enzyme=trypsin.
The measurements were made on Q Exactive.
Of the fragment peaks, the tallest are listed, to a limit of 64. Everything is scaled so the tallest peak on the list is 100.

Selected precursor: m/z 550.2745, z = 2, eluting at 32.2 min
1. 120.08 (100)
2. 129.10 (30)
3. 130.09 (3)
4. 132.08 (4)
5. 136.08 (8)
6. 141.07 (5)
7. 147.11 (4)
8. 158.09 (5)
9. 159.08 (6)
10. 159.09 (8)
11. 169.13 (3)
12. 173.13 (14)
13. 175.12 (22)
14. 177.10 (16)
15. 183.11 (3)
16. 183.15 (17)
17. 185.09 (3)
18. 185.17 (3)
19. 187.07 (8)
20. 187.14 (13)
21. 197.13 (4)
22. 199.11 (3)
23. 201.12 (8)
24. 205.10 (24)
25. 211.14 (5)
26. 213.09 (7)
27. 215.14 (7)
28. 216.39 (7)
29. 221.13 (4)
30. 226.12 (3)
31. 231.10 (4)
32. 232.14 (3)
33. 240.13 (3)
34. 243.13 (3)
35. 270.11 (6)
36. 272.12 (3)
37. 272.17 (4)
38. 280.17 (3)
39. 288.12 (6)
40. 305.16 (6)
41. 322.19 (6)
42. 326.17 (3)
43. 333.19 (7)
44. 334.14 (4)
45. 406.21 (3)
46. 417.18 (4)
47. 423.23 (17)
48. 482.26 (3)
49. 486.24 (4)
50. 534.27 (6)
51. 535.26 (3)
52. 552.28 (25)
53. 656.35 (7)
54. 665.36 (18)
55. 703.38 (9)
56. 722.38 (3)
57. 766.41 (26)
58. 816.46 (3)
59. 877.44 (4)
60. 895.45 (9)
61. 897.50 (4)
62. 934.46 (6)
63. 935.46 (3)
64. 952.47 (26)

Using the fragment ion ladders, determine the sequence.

The 2+ precursor ion, m/z 550.2745, has neutral mass 1098.534 Da.

With water plus a proton (19.018) as the starting point, the y ladder from the C-terminus reads:
y1 175.12: +156.10 = R
y2 322.19: +147.07 = F
y3 423.23: +101.04 = T
y4 552.28: +129.05 = E
y5 665.36: +113.08 = L/I
y6 766.41: +101.05 = T
y7 895.45: +129.04 = E
y8 952.47: +57.02 = G
Final y -> MH+: 147.07 = F

The b ladder begins at 1.007 (a proton) and is read from the N-terminus:
b2 205.10: +204.09 = a gap that may be F + G (this step gives no order)
b3 334.14: +129.04 = E

FGETIETFR, calculated mass 1098.535 Da, is the peptide that was matched. The steps do not tell L from I, so the letters chosen there are not shown by the ladders.

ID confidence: secure
Annotation: 175.12: y1 +R, 322.19: y2 +F, 423.23: y3 +T, 552.28: y4 +E, 665.36: y5 +I, 766.41: y6 +T, 895.45: y7 +E, 952.47: y8 +G, 205.10: b2 +FG, 334.14: b3 +E, 158.09: y1-NH3, 305.16: y2-NH3, 406.21: y3-NH3, 534.27: y4-H2O, 535.26: y4-NH3, 877.44: y7-H2O, 934.46: y8-H2O, 417.18: b4-H2O, 177.10: a2, 159.08: GE-CO internal, 187.07: GE internal, 187.14: TI-CO internal, 197.13: TI-H2O internal, 213.09: ET-H2O internal, 215.14: TI internal, 231.10: ET internal, 243.13: IE internal, 270.11: GET-H2O internal, 288.12: GET internal, 120.08: imm F